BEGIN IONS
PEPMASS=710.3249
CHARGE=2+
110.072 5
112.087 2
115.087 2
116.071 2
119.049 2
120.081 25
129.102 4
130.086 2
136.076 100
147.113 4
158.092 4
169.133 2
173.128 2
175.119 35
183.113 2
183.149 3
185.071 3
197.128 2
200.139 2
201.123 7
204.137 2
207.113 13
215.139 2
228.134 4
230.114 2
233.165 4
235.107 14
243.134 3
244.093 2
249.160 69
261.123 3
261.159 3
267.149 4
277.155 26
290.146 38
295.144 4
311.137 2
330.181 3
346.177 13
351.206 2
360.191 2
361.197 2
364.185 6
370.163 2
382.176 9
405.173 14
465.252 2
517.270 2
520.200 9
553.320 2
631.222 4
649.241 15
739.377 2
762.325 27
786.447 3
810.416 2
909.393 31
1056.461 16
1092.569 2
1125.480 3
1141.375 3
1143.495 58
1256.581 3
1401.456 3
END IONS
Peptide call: YLSFFLEDDDR, very strong
Mods: none | Calculated monoisotopic mass: 1418.6354 Da | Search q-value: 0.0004 | Observed mass: 1418.635 Da | Stretches of unproven order: none
Fragment annotation:
- 112.087: imm. R-NH3
- 120.081: imm. F
- 136.076: imm. Y
- 158.092: y1-NH3
- 173.128: int(LS-CO)
- 175.119: y1
- 183.113: int(LS-H2O)
- 201.123: int(LS)
- 207.113: int(SF-CO)
- 215.139: int(LE-CO)
- 233.165: int(FL-CO)
- 235.107: int(SF)
- 243.134: int(LE)
- 249.160: a2
- 261.159: int(FL)
- 267.149: int(FF-CO)
- 277.155: b2
- 290.146: y2
- 295.144: int(FF)
- 346.177: b3-H2O
- 364.185: b3
- 382.176: int(SFF)
- 405.173: y3
- 520.200: y4
- 649.241: y5
- 762.325: y6
- 909.393: y7
- 1056.461: y8
- 1125.480: y9-H2O
- 1143.495: y9
- 1256.581: y10

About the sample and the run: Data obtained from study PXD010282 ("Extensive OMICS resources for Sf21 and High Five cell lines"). The study covers Spodoptera frugiperda and Trichoplusia ni. Recorded for this sample: strain: Sf21; material: cells; extract: tryptic peptides, high pH reversed-phase prefractionated; method: MaxQuant Andromeda peak list, HCD FTMS. Protein digestion was performed with trypsin. Fragment m/z values are singly charged equivalents where a charge could be assigned, and as recorded otherwise.